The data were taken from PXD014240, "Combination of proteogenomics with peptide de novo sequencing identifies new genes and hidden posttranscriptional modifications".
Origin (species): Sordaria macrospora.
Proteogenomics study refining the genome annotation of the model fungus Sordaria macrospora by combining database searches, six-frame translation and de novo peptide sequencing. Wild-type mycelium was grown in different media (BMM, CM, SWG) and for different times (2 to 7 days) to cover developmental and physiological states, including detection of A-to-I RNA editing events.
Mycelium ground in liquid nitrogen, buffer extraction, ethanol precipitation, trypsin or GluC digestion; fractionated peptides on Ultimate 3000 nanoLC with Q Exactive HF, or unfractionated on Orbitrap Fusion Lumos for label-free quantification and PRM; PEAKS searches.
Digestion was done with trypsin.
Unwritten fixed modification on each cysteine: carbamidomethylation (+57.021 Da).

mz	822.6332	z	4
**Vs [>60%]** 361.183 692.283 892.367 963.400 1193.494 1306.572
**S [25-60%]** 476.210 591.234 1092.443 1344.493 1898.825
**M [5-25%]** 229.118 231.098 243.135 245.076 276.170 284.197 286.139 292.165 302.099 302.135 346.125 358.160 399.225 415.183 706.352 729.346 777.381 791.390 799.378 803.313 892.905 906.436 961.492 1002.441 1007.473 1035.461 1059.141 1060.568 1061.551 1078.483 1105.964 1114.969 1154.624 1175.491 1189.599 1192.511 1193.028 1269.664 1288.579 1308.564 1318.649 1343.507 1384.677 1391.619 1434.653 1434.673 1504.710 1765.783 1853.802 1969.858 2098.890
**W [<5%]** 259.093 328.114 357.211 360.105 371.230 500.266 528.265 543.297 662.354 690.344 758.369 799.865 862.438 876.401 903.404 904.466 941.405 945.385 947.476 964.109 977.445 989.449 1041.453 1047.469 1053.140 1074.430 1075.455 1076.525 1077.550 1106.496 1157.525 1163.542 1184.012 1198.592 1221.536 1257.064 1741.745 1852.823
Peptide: LGLDETFKGVEEADGEYKLTEAAETDDGER (almost certain)
Modified residues: none; Chemical formula: C139H215N35O57; Calculated mass: 3286.5001 Da; Precursor mass error: +1.1 ppm; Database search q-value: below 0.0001; Protein: Ribosomal protein L5 homologue (smu4331, Q2WEJ8); Position in protein: 57-86; Neutral mass: 3286.504 Da; Order not fixed by the main ion series: L1-L3, T6-K8, G15-E16, A23-E24, G28-R30
Labelled peaks: internal LD (229.12), internal ET (231.10), internal DE (245.08), internal EE (259.09), internal FK (276.17), b3 (284.20), internal GLD (286.14), internal YK (292.17), internal DGE (302.10), internal TEA (302.14), internal DET-H2O (328.11), internal DET (346.13), internal LDE (358.16), y3 (361.18), a4 (371.23), b4 (399.23), internal GLDE (415.18), y4 (476.21), b5 (528.27), y5 (591.23), y6 (692.28), b7-H2O (758.37), y14++ (799.38), y7-H2O (803.31), y8 (892.37), b8 (904.47), y17-NH3++ (941.41), y9-H2O (945.39), b9 (961.49), y9 (963.40), y19-NH3++ (1041.45), b10 (1060.57), y10-H2O (1074.43), y10 (1092.44), y20-NH3++ (1105.96), y11-H2O (1175.49), y22-NH3++ (1184.01), b11 (1189.60), y22++ (1192.51), y11 (1193.49), b22++ (1198.59), y12-H2O (1288.58), y12 (1306.57), b12 (1318.65), y13 (1434.67), b14 (1504.71), y16-H2O (1765.78), y17 (1898.83), y18 (1969.86), y19 (2098.89)